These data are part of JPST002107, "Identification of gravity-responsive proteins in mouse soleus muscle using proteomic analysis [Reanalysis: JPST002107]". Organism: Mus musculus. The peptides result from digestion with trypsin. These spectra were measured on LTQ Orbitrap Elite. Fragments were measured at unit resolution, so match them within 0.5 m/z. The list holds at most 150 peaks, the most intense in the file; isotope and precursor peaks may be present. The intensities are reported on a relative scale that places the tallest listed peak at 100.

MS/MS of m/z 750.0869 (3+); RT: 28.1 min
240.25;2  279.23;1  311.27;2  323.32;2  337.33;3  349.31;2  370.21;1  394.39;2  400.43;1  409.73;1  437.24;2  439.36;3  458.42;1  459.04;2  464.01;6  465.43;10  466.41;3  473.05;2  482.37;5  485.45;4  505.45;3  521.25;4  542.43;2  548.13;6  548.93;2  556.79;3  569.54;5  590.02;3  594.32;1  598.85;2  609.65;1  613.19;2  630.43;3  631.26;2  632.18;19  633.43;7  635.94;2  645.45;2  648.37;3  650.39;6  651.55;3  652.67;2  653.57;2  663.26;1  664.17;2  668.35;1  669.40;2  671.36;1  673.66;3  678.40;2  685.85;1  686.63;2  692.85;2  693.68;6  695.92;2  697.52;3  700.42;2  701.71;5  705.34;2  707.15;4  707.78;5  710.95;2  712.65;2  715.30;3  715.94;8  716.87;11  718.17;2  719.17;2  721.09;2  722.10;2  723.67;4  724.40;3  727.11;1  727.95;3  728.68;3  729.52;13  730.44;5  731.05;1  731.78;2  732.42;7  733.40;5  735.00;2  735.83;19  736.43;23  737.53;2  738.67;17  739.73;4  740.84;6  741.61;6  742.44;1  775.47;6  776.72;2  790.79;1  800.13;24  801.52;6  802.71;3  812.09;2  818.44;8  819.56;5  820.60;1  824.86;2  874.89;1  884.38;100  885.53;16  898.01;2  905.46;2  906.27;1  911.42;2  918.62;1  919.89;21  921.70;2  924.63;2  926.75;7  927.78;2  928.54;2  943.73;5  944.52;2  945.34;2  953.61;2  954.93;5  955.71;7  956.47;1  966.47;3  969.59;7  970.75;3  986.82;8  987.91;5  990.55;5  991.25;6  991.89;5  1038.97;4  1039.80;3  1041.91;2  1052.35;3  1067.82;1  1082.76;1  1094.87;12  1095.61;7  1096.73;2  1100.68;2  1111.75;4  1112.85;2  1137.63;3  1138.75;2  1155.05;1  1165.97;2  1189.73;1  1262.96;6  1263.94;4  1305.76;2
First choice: K[Carbamyl]PAAAPAPAPAPAPAPAKPKEEK, likely, 75% / [Carbamyl]-KPAAAPAPAPAPAPAPAKPKEEK, long shot, 10%
Positional isomers that this scan does not fully resolve.
From protein: Myosin light chain 1/3, skeletal muscle isoform (Myl1, P05977)
Matched peaks (top candidate): 465.43 (b5-17); 466.41 (b5-17 13C); 482.37 (b5); 630.43 (y5); 632.18 (y12^2); 729.52 (b8-18); 730.44 (b8-18 13C); 800.13 (y16^2); 818.44 (b9); 819.56 (b9 13C); 884.38 (y18^2); 919.89 (y19^2); 926.75 (y8); 927.78 (y8 13C); 986.82 (b11); 987.91 (b11 13C); 1094.87 (y10); 1262.96 (y12); 1263.94 (y12 13C)